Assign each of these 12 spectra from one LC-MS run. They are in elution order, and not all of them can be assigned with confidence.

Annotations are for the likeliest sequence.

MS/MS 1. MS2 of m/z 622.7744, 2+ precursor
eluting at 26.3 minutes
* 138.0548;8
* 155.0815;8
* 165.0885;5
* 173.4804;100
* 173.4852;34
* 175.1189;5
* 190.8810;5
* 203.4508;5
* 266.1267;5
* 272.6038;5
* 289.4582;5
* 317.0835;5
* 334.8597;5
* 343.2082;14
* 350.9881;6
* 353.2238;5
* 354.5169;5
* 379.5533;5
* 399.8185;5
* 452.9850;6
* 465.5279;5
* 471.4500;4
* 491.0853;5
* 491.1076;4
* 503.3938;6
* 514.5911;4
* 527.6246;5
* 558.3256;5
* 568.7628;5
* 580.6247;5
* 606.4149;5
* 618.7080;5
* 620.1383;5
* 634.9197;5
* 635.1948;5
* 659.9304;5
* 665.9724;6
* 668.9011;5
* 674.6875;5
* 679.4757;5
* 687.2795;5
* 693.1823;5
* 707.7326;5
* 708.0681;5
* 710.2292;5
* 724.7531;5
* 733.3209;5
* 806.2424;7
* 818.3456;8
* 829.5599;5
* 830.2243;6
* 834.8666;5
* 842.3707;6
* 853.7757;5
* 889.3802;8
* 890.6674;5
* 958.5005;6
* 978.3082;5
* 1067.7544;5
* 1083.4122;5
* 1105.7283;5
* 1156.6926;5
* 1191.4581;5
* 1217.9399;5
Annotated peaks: [(155.0815, "b2"), (175.1189, "y1"), (343.2082, "y3"), (818.3456, "y7"), (889.3802, "y8")]
Candidate: GPEAAAC(+57.02)EDPAR at M+1 (prob. 80%)

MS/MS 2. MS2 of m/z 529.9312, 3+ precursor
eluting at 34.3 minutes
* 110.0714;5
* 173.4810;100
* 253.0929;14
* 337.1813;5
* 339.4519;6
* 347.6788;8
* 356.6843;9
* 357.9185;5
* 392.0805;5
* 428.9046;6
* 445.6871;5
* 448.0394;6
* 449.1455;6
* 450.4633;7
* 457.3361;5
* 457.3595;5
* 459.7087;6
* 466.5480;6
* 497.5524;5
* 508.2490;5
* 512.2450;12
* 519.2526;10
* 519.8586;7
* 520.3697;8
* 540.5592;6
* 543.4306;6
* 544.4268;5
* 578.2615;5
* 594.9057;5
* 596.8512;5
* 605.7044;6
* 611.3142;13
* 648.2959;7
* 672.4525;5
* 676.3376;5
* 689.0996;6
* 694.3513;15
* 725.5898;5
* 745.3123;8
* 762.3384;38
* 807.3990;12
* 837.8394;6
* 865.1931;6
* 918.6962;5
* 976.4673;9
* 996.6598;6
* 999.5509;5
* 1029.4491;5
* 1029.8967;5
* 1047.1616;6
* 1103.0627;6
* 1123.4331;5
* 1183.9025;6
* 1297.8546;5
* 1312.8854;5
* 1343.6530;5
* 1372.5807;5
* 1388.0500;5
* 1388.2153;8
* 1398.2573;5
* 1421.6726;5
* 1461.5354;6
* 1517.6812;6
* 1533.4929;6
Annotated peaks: [(110.0714, "immonium H"), (347.6788, "b7-H2O 2+"), (356.6843, "b7 2+"), (512.2450, "b5"), (519.2526, "y4"), (611.3142, "b6"), (648.2959, "y5"), (694.3513, "b7-H2O"), (745.3123, "y6-NH3"), (762.3384, "y6"), (976.4673, "y8")]
Candidate: HTTTAVTINENETR at M+1 (prob. 90%)

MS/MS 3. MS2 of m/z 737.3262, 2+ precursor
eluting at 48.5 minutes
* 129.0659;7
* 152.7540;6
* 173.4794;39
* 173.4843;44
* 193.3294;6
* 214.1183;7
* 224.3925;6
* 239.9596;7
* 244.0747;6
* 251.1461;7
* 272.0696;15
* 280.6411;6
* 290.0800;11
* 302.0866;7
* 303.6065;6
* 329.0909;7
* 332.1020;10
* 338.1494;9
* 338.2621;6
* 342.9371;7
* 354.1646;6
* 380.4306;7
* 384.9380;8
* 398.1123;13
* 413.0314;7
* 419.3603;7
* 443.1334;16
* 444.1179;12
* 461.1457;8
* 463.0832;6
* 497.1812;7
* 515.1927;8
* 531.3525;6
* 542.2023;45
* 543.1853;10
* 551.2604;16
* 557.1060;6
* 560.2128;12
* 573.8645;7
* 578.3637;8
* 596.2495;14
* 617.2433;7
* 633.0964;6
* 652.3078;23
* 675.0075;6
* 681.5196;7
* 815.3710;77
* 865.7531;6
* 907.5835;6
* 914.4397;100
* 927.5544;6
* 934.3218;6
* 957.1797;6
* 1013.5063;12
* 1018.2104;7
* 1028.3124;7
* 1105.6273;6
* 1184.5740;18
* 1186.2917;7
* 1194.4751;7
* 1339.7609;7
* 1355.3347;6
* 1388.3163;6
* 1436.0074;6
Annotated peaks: [(214.1183, "internal NV"), (272.0696, "b2-H2O"), (290.0800, "b2"), (329.0909, "b3-H2O"), (332.1020, "internal C(+57.02)GN"), (338.1494, "y2"), (443.1334, "b4-H2O"), (444.1179, "b4-NH3"), (461.1457, "b4"), (542.2023, "b5-H2O"), (543.1853, "b5-NH3"), (551.2604, "y4"), (560.2128, "b5"), (652.3078, "y5"), (815.3710, "y6"), (914.4397, "y7"), (1013.5063, "y8"), (1184.5740, "y10")]
Candidate: EC(+57.02)GNVVYTNVM(+31.99)R (prob. 90%)

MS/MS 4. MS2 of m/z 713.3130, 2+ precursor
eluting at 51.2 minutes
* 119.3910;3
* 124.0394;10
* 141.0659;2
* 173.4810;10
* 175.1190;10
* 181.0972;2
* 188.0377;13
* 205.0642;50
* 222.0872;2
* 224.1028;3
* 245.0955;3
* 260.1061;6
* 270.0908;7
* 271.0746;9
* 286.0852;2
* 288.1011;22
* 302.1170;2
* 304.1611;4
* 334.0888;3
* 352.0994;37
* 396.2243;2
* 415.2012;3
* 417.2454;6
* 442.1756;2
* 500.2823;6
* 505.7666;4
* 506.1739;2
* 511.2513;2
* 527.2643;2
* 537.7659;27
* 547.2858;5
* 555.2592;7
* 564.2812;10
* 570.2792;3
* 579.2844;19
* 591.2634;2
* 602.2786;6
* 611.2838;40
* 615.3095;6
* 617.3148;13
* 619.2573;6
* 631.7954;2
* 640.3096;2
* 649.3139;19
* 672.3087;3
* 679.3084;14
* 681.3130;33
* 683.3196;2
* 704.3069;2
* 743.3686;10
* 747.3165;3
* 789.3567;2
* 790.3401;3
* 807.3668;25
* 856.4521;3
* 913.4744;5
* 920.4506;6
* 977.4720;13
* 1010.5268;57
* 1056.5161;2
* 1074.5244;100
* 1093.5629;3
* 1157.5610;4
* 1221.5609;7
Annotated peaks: [(175.1190, "y1"), (304.1611, "y2"), (334.0888, "b3-H2O"), (352.0994, "b3"), (396.2243, "internal PGIQ"), (417.2454, "y3"), (500.2823, "y4-CH4SO"), (505.7666, "y9-CH4SO 2+"), (506.1739, "b5"), (511.2513, "internal PGIQD"), (537.7659, "y9 2+"), (564.2812, "y4"), (591.2634, "a6"), (615.3095, "y5-CH4SO"), (619.2573, "b6"), (679.3084, "y5"), (681.3130, "p-CH4SO 2+"), (704.3069, "p-H2O 2+"), (743.3686, "y6-CH4SO"), (747.3165, "b7"), (789.3567, "y6-H2O"), (790.3401, "y6-NH3"), (807.3668, "y6"), (856.4521, "y7-CH4SO"), (913.4744, "y8-CH4SO"), (920.4506, "y7"), (977.4720, "y8"), (1010.5268, "y9-CH4SO"), (1056.5161, "y9-H2O"), (1074.5244, "y9")]
Candidate: GMM(+31.99)PGIQDM(+15.99)LER (prob. 80%); else GM(+31.99)MPGIQDM(+15.99)LER (prob. 10%)
Localization is not certain.

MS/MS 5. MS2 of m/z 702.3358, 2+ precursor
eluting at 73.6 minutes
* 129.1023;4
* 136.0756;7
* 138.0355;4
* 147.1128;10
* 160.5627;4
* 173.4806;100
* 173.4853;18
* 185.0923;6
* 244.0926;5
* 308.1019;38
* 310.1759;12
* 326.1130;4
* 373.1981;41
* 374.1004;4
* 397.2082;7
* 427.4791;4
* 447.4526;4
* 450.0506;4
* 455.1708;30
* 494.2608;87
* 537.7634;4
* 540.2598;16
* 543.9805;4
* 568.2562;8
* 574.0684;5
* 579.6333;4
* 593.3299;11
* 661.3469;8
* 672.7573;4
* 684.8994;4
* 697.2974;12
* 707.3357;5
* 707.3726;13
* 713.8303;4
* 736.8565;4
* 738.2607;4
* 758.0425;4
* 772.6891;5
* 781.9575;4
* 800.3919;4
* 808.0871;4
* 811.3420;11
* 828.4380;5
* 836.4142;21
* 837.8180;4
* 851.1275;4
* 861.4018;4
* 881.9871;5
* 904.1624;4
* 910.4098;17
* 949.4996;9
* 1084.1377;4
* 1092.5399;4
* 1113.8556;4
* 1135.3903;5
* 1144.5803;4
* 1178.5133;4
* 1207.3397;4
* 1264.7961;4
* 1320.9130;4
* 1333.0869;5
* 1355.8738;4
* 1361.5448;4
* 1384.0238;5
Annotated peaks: [(129.1023, "y1-H2O"), (136.0756, "immonium Y"), (147.1128, "y1"), (185.0923, "internal PS"), (244.0926, "internal EN"), (308.1019, "b2"), (310.1759, "y2"), (397.2082, "y3"), (455.1708, "b3"), (494.2608, "y4"), (540.2598, "a4"), (568.2562, "b4"), (593.3299, "y5"), (697.2974, "b5"), (707.3726, "y6"), (811.3420, "b6"), (836.4142, "y7"), (910.4098, "b7"), (949.4996, "y8")]
Candidate: RC(+47.98)FIENVPSYK (prob. 85%)

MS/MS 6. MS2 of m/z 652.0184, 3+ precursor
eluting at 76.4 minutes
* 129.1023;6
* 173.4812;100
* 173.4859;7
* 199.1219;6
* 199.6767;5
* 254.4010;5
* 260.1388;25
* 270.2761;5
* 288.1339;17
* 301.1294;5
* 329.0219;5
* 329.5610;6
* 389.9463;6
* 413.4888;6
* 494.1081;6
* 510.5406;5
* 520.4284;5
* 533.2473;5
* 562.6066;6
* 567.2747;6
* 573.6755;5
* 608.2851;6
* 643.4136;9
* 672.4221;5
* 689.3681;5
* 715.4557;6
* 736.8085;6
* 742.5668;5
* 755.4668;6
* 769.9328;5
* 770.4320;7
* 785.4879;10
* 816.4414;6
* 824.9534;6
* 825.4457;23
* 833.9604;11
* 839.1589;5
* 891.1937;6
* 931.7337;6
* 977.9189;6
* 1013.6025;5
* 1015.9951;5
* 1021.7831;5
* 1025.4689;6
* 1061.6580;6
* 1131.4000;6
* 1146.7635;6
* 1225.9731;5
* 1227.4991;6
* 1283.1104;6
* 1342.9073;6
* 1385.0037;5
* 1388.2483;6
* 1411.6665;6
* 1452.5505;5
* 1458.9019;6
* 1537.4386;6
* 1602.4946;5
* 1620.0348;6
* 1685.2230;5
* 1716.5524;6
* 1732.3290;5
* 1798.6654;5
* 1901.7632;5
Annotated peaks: [(129.1023, "y1-H2O"), (260.1388, "a2"), (288.1339, "b2"), (643.4136, "y6"), (769.9328, "y15 2+"), (770.4320, "y15 2+ 13C"), (785.4879, "y8"), (824.9534, "y16-H2O 2+"), (825.4457, "y16-NH3 2+"), (833.9604, "y16 2+"), (1013.6025, "y10")]
Candidate: TWQGKPENVQ(+0.98)AAQAALLK (prob. 50%); else TWQGKPEN(+0.98)VQAAQAALLK (prob. 25%)
Localization is not certain.

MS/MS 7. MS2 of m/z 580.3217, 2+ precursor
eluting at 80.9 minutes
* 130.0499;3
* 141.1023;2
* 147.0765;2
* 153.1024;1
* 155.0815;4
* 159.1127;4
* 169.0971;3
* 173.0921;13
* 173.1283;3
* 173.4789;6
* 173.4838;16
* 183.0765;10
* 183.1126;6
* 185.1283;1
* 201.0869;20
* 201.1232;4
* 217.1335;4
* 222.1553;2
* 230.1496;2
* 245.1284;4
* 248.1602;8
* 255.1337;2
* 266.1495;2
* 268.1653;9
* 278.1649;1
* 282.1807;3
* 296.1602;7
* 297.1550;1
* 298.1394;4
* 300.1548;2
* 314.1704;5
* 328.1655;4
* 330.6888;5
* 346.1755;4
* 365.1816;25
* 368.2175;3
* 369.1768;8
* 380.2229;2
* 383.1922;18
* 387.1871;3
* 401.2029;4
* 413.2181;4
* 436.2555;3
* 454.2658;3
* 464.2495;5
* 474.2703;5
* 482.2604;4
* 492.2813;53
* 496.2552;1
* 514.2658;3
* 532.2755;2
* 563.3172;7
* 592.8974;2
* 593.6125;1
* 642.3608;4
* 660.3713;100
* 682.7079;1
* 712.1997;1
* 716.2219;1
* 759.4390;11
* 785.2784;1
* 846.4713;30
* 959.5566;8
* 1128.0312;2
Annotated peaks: [(141.1023, "internal PA-CO"), (169.0971, "internal PA"), (173.0921, "a2"), (173.1283, "internal IS-CO"), (183.0765, "b2-H2O"), (183.1126, "internal IS-H2O"), (185.1283, "internal AI"), (201.0869, "b2"), (201.1232, "internal IS"), (217.1335, "internal PF-CO"), (230.1496, "y2-H2O"), (245.1284, "internal PF"), (248.1602, "y2"), (266.1495, "internal PAP"), (268.1653, "internal VPA"), (296.1602, "b3-H2O"), (314.1704, "b3"), (328.1655, "internal PFT-H2O"), (330.6888, "y6 2+"), (346.1755, "internal PFT"), (380.2229, "y7 2+"), (383.1922, "b4-H2O"), (401.2029, "b4"), (413.2181, "internal PAPF"), (474.2703, "y4-H2O"), (482.2604, "b5-H2O"), (492.2813, "y4"), (514.2658, "internal PAPFT"), (563.3172, "y5"), (642.3608, "y6-H2O"), (660.3713, "y6"), (759.4390, "y7"), (846.4713, "y8"), (959.5566, "y9")]
Candidate: EAISVPAPFTK (prob. 99%)

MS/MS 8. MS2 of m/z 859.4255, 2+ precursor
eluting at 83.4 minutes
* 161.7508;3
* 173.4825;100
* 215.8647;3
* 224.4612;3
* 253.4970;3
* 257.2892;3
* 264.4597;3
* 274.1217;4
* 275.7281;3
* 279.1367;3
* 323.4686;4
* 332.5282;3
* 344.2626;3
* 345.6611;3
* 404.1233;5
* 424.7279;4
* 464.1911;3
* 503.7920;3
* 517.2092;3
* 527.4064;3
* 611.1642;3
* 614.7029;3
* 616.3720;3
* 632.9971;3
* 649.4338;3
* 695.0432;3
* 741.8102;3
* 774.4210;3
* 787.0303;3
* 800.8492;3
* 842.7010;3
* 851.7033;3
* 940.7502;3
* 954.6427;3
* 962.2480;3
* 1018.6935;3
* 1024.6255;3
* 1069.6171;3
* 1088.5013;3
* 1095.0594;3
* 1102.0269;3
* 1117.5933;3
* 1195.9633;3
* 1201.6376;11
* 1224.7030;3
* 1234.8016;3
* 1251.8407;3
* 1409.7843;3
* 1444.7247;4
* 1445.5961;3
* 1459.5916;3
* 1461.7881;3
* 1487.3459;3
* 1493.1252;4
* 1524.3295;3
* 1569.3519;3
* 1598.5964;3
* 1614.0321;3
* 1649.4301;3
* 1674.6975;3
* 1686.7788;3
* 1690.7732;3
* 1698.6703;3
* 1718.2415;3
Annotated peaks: -
Candidate: none found

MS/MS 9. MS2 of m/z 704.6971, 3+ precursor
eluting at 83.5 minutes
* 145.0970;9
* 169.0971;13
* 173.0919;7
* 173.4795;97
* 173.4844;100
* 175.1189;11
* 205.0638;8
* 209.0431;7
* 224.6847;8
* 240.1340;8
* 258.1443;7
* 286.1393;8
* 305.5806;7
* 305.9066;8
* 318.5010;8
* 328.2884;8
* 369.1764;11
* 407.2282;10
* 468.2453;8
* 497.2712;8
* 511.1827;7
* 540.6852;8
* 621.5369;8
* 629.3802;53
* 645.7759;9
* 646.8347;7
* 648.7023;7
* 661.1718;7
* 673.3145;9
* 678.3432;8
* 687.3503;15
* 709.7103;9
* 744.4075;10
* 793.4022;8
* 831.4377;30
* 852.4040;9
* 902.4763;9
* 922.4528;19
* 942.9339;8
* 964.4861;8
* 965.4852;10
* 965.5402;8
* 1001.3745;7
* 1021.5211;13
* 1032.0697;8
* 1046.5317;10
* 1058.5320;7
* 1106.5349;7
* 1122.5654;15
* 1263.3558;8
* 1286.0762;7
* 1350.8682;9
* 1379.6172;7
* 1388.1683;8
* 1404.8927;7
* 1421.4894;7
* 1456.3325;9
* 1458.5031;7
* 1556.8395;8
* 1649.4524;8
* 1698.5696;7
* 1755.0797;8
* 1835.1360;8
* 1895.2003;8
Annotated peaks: [(145.0970, "a2"), (173.0919, "b2"), (175.1189, "y1"), (629.3802, "y5"), (744.4075, "y6"), (831.4377, "y7"), (902.4763, "y8"), (1046.5317, "y10")]
Candidate: TAAPAVASAPAASGSASDPLMLR (prob. 90%)

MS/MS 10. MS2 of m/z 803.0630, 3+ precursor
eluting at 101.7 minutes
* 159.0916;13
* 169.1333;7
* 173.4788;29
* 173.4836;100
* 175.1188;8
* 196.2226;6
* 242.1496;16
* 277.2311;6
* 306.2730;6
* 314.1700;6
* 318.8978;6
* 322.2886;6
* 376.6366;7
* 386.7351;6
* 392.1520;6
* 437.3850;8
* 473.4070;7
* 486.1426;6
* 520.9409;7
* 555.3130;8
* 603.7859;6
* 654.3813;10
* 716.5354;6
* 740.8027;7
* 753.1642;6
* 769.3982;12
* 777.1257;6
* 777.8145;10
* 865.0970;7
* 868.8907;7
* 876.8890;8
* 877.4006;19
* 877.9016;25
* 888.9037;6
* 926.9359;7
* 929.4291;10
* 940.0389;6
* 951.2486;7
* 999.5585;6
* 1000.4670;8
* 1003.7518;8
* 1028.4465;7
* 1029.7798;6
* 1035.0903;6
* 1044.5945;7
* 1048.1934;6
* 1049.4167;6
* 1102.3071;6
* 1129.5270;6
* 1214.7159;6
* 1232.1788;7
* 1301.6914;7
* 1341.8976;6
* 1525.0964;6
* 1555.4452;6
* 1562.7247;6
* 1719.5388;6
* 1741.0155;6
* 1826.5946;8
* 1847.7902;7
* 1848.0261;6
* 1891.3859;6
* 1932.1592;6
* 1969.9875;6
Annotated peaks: [(175.1188, "y1"), (242.1496, "b2"), (555.3130, "b5"), (654.3813, "b6"), (769.3982, "y6"), (868.8907, "y16-NH3 2+"), (877.4006, "y16 2+"), (877.9016, "y16 2+ 13C"), (926.9359, "y17 2+"), (929.4291, "y7"), (1000.4670, "y8")]
Candidate: IQVDVVPVGAN(+0.98)GEQAC(+57.02)AVNYFR (prob. 75%); else IQVDVVPVGANGEQ(+0.98)AC(+57.02)AVNYFR (prob. 15%)
Localization is not certain.

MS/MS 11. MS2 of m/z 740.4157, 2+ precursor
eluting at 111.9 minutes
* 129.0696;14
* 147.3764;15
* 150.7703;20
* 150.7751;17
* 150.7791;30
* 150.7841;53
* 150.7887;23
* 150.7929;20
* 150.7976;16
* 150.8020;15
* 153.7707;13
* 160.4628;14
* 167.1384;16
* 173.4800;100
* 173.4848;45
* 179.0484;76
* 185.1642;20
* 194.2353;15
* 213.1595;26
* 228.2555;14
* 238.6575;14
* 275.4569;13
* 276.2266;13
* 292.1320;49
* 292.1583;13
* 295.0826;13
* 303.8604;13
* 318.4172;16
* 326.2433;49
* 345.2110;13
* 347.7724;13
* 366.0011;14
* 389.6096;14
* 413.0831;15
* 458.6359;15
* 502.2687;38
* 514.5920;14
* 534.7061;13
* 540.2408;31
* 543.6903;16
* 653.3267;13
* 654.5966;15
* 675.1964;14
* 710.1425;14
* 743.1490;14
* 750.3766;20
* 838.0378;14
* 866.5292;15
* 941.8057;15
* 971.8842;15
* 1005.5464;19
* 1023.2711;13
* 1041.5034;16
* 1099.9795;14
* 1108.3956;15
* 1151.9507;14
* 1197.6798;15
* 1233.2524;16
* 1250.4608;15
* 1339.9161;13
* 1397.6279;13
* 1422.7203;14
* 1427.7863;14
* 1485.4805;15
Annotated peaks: [(179.0484, "y1"), (185.1642, "a2"), (213.1595, "b2"), (292.1320, "y2"), (326.2433, "b3"), (502.2687, "y4"), (540.2408, "internal PADANA"), (1041.5034, "y10")]
Candidate: VLLLPADANAPLIC(+57.02) (prob. 90%)

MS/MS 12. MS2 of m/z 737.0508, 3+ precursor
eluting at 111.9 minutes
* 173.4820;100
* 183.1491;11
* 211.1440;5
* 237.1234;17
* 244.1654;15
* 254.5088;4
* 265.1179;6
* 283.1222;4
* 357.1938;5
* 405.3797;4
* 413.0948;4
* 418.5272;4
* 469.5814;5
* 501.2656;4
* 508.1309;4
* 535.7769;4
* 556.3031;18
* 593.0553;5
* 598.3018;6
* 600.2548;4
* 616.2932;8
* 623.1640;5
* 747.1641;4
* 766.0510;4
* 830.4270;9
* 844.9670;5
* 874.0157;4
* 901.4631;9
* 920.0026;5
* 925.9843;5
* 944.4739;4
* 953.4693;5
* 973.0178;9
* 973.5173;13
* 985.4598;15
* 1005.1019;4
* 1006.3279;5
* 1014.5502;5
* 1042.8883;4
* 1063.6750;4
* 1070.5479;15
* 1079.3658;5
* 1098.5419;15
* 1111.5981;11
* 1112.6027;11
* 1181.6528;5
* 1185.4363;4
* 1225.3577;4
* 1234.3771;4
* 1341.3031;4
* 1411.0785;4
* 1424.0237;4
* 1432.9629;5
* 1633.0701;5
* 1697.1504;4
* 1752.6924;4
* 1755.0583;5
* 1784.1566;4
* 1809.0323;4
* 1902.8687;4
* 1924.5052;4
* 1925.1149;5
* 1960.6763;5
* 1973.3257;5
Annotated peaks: [(237.1234, "a2"), (244.1654, "y2"), (265.1179, "b2"), (501.2656, "y4"), (556.3031, "y10 2+"), (616.2932, "y5"), (830.4270, "y7"), (901.4631, "y8"), (973.0178, "y18 2+"), (973.5173, "y18 2+ 13C"), (985.4598, "b9"), (1014.5502, "y9"), (1070.5479, "a10"), (1098.5419, "b10"), (1111.5981, "y10"), (1112.6027, "y10 13C")]
Candidate: TYEQALSLGIPLATLDEQPK plus a sodium ion in place of a proton (+21.982 Da), site not determined (prob. 40%)

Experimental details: Organism(s): Chlamydomonas reinhardtii. Recorded for this sample: material: soluble secretome of mating gametes; extract: SDS-PAGE gel slice, tryptic digest. The proteins were cleaved with trypsin. Acquisition details: instrument Orbitrap Fusion, fragmentation HCD.